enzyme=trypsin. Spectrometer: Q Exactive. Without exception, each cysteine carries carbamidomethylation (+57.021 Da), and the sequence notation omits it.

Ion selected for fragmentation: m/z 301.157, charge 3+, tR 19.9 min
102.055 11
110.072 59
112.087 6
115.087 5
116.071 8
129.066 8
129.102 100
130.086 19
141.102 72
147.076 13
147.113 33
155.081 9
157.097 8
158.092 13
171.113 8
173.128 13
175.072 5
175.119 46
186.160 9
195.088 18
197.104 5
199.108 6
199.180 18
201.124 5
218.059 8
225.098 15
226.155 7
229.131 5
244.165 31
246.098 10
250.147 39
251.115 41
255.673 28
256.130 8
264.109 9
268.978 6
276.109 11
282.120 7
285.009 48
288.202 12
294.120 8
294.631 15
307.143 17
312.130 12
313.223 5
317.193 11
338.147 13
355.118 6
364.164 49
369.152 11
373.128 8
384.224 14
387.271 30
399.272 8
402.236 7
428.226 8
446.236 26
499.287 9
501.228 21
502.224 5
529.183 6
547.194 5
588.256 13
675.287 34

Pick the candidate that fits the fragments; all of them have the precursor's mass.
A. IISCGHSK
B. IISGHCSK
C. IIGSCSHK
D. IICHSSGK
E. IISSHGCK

Final answer: E, IISSHGCK. Matched fragment ions of the b and y series: 6 for A, 5 for B, 3 for C, 3 for D and 9 for E.

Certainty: 99%
Explained peaks: 147.113 = y1; 307.143 = y2; 364.164 = y3; 501.228 = y4; 251.115 = y4++; 588.256 = y5; 294.631 = y5++; 675.287 = y6; 338.147 = y6++; 129.102 = y1-H2O; 130.086 = y1-NH3; 199.180 = a2; 264.109 = int SHG-H2O; 282.120 = int SHG; 294.120 = int SSH-H2O; 312.130 = int SSH; 355.118 = int HGC; 369.152 = int SSHG; 110.072 = imm. H